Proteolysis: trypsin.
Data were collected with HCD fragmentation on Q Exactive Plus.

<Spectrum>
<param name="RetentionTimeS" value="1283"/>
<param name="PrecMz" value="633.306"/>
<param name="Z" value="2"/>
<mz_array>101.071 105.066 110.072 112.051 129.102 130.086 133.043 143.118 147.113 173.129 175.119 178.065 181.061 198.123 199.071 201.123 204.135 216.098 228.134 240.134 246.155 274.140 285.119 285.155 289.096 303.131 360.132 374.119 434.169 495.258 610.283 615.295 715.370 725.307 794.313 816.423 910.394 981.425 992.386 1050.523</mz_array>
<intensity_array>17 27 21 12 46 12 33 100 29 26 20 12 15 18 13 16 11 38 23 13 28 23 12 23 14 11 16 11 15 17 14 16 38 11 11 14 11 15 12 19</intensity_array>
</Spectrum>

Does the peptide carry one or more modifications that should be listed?
No, there is none to report.

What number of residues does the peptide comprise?
11 residues long.

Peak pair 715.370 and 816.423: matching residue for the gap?
They sit 101.053 apart, and that matches threonine (T) (residue mass 101.048).

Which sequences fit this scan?
- SQSFTPTQQNK (90%)

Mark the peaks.
101.071 = Q immonium, 129.102 = y1-H2O, 130.086 = y1-NH3, 147.113 = y1, 199.071 = b2-NH3, 216.098 = b2, 285.119 = b3-H2O, 303.131 = b3, 715.370 = y6, 816.423 = y7, 1050.523 = y9

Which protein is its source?
Uncharacterized protein (GL50803_0023447, A8BK19, Giardia intestinalis), residues 1381 to 1391.